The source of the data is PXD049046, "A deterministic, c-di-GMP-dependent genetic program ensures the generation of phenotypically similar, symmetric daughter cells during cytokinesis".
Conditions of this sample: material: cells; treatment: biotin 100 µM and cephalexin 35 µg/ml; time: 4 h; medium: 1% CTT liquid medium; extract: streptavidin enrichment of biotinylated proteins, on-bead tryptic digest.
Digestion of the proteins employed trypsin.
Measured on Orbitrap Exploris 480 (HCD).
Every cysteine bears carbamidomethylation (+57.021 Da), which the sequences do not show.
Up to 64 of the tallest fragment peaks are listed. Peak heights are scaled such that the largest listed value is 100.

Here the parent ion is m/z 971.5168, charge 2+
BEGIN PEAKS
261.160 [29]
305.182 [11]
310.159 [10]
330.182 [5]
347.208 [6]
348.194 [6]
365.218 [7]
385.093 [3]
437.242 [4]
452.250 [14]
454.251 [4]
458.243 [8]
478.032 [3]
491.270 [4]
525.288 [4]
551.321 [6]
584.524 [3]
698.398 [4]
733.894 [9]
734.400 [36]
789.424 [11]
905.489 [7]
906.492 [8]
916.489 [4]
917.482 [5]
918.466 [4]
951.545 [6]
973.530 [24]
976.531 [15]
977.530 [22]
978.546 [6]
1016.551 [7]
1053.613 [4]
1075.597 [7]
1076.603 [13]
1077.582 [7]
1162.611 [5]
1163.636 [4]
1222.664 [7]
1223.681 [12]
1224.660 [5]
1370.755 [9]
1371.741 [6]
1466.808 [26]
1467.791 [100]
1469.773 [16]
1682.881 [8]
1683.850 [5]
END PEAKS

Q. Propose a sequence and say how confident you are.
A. FLSQPFFVAK(+226.08)VFTGK
Reliability: probable, 90%
Other possibilities: none in contention

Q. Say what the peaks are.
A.
mz,ion
261.16,b2
305.18,y3
330.18,b3-18
348.19,b3
452.25,y4
458.24,b4-18
525.29,int VAK(+226.08)
551.32,y5
733.89,y11^2+
789.42,y12-17^2+
905.49,y6
976.53,y7
1075.60,y8
1222.66,y9
1466.81,y11

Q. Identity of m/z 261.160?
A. It is b2 at m/z 261.160: the first 2 residues (FL), charge 1+.